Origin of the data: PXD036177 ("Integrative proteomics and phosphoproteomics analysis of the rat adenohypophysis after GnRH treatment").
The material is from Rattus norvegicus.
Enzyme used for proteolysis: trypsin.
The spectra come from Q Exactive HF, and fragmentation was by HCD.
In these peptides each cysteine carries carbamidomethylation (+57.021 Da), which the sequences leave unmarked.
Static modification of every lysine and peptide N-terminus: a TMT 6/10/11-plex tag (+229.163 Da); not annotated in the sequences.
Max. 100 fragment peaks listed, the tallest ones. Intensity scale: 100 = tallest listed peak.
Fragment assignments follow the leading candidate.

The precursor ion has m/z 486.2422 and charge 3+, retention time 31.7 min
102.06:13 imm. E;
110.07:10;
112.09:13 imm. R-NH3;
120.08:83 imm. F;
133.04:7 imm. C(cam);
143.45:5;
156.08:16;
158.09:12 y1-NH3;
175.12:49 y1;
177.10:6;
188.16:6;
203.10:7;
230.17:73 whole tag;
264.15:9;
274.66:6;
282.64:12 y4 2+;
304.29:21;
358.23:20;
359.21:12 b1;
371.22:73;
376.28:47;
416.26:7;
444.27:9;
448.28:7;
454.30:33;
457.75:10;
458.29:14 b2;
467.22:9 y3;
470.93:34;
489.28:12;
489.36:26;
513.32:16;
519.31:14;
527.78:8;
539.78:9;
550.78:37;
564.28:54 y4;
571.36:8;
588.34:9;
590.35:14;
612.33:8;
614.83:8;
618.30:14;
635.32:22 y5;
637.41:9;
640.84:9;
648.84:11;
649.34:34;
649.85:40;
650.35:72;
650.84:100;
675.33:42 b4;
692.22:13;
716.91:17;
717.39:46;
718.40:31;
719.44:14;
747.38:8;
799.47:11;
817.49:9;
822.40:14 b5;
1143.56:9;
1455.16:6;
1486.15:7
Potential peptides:
1. EVCGFAPYER - 99%
Formula: C62[13C]4H98N15[15N]O19S
Monoisotopic mass: 1455.7019 Da
Mass error: +1.9 ppm
Explained intensity: 31%
Cleavages seen: 7 of 9
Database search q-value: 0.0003
Order not fixed by the main ion series: C3-G4, Y8-E9